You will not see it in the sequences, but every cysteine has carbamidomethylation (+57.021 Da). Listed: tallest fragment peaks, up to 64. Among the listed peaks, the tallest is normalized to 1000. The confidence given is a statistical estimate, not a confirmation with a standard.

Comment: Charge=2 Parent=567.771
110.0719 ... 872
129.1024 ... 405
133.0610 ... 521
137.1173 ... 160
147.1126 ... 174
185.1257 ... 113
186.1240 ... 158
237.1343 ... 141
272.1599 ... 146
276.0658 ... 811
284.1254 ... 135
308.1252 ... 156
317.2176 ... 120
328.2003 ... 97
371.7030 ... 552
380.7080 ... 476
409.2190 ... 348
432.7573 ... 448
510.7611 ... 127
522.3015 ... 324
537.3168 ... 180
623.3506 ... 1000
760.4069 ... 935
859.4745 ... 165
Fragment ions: 185.1257 y1, 272.1599 y2, 409.2190 y3, 522.3015 y4, 623.3506 y5, 760.4069 y6, 380.7080 y6++, 859.4745 y7, 276.0658 b2, 371.7030 y6-H2O++, 237.1343 internal VH, 110.0719 imm. H
First choice: DCVHTLHSR[Label:13C(6)15N(4)]
Confidence in the match: confident, 99%
Also possible: -
Elemental formula: C39[13C]6H73N13[15N]4O15S
Monoisotopic mass: 1133.5275 Da
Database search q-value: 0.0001
Source protein: DNA repair protein complementing XP-C cells (XPC, Q01831)
Location: 679-687
Species: Homo sapiens

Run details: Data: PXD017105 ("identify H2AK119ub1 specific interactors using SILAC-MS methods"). Organism(s): Homo sapiens. Sample conditions: strain: HEK293T; material: nuclear extract pull-down; extract: mononucleosome pull-down, in-gel digest; bait: H2AK119ub1 mononucleosome and unmodified H2A mononucleosome mixed. The digesting enzyme was trypsin. Spectra were recorded on Q Exactive using HCD fragmentation.